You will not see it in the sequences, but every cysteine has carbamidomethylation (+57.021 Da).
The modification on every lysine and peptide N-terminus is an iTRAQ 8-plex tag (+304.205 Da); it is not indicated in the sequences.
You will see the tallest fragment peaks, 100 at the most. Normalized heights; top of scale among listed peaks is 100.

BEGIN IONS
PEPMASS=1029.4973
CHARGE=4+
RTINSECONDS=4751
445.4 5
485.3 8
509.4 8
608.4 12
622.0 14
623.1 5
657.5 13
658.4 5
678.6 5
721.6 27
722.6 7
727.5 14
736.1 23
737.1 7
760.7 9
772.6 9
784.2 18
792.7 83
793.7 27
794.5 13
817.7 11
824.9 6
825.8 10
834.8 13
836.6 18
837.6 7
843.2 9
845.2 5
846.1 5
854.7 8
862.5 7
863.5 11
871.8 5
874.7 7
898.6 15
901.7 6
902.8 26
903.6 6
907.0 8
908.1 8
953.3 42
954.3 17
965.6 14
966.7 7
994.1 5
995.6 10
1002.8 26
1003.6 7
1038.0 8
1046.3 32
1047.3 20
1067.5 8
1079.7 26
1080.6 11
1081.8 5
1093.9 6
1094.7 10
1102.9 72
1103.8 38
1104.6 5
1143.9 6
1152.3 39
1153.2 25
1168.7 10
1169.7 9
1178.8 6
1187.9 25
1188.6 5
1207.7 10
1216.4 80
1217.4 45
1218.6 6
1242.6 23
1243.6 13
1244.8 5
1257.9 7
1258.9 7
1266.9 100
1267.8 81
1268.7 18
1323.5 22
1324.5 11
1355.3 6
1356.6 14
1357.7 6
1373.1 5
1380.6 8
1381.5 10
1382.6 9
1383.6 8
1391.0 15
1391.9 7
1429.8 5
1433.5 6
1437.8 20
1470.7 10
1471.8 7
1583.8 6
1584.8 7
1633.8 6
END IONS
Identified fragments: 485.3 -> y3 +YFR | 657.5 -> y5 +GD | 1067.5 -> y9 | 1168.7 -> y10 +T | 760.7 -> y13^2 +HDV | 1633.8 -> y14 +N | 817.7 -> y14^2 | 953.3 -> y17^2 +TGI | 1002.8 -> y18^2 +V | 1046.3 -> y19^2 +S | 1102.9 -> y20^2 +I | 1152.3 -> y21^2 +V | 1187.9 -> y22^2 +A | 1216.4 -> y23^2 +G | 1266.9 -> y24^2 +T | 1323.5 -> y25^2 +L | 1380.6 -> y26^2 +N | 509.4 -> b2 +GM[+15.9949] | 608.4 -> b3 +V | 721.6 -> b4 +L | 836.6 -> b5 +D | 965.6 -> b6 +E | 1079.7 -> b7 +N | 1242.6 -> b8 +Y | 1356.6 -> b9 +N | 1470.7 -> b10 +N | 1583.8 -> b11 +L | 658.4 -> y5 13C | 722.6 -> b4 13C | 837.6 -> b5 13C | 966.7 -> b6 13C | 1080.6 -> b7 13C | 1169.7 -> y10 13C | 1243.6 -> b8 13C | 1357.7 -> b9 13C | 1471.8 -> b10 13C | 1584.8 -> b11 13C
Interpretation: GM[+15.9949]VLDENYNNLTGAVISVTGINHDVTSGEHGDYFR
How sure: 99%
Runners-up: none
PTMs: oxidation on M2 | Molecular formula: C170[13C]7H272N49[15N]O61S | Monoisotopic mass: 4113.9645 Da | Mass error: -1.1 ppm | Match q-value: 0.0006 | Precursor neutral mass: 4113.960 Da | Order not fixed by the main ion series: G1-M2, T19-I21, H23-V25, S27-H30, G31-D32, Y33-R35

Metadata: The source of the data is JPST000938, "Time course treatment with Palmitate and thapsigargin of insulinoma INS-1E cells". The analysed material came from Rattus rattus. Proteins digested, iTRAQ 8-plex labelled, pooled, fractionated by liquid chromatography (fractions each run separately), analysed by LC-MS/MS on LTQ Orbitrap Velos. Conditions of this sample: material: INS-1E insulinoma cells; strain: INS-1E. Digestion enzyme: trypsin. Peptides were fragmented with CID and the spectra were recorded on LTQ Orbitrap Velos. MS2 resolution: low (0.5 m/z tolerance).